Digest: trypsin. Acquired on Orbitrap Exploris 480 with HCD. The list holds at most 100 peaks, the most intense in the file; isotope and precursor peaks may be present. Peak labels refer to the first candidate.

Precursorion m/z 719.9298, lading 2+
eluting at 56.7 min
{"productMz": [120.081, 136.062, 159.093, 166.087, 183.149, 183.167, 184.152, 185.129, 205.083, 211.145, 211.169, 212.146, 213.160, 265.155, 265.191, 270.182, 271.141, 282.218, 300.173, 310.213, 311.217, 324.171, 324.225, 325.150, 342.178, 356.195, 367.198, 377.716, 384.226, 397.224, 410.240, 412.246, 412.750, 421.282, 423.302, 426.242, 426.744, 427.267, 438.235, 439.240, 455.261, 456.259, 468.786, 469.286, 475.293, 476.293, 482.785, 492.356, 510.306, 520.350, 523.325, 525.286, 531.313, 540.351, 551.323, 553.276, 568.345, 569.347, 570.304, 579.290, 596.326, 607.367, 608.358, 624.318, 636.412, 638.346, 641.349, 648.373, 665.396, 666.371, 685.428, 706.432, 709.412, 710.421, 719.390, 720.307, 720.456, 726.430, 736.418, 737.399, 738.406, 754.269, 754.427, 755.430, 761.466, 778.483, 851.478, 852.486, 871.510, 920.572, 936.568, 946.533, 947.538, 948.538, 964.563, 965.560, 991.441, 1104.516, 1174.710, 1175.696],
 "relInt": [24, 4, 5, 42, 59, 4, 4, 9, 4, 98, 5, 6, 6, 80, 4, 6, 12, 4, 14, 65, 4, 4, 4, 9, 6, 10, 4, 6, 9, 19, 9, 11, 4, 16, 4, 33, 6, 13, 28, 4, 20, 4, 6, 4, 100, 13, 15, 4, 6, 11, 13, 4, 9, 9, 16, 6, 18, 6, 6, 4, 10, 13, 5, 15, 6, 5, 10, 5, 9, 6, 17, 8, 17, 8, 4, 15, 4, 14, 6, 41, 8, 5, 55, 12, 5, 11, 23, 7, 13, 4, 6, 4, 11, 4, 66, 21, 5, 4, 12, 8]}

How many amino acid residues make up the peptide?
Residue count: 13.

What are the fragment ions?
  166.09 y1 +F
  265.16 y2 +V
  475.29 y4 +PI
  685.43 y6 +PI
  871.51 y7 +W
  185.13 b2 +LA
  356.20 b4 +NG
  455.26 b5 +V
  568.35 b6 +L
  754.43 b7 +W
  851.48 b8 +P
  964.56 b9 +I
  1174.71 b11 +PI
  438.24 b5-NH3
  551.32 b6-NH3
  736.42 b7-H2O
  737.40 b7-NH3
  947.54 b9-NH3
  427.27 a5
  540.35 a6
  726.43 a7
  936.57 a9
  183.15 internal PI-CO
  211.15 internal PI
  213.16 internal VL
  270.18 internal GVL
  271.14 internal NGV
  300.17 internal LW
  310.21 internal PIV
  342.18 internal ANGV
  384.23 internal NGVL
  397.22 internal LWP
  421.28 internal PIPI
  456.26 internal GVLW
  510.31 internal LWPI
  520.35 internal PIPIV
  120.08 Imm-F
  159.09 Imm-W
  184.15 internal PI-CO+i
  212.15 internal PI+i
  311.22 internal PIV+i
  439.24 b5-NH3+i
  476.29 y4+i
  569.35 b6+i
  738.41 b7-NH3+i
  755.43 b7+i
  852.49 b8+i
  948.54 b9-NH3+i
  965.56 b9+i

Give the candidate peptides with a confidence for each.
LANGVLWPIPIVF (0.99)

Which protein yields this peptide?
sulfate adenylyltransferase (sat, A0A6N7IR22, Desulfofundulus thermobenzoicus), residues 70 to 82; it is shared, with other genes numbering 1.

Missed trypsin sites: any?
The peptide contains none.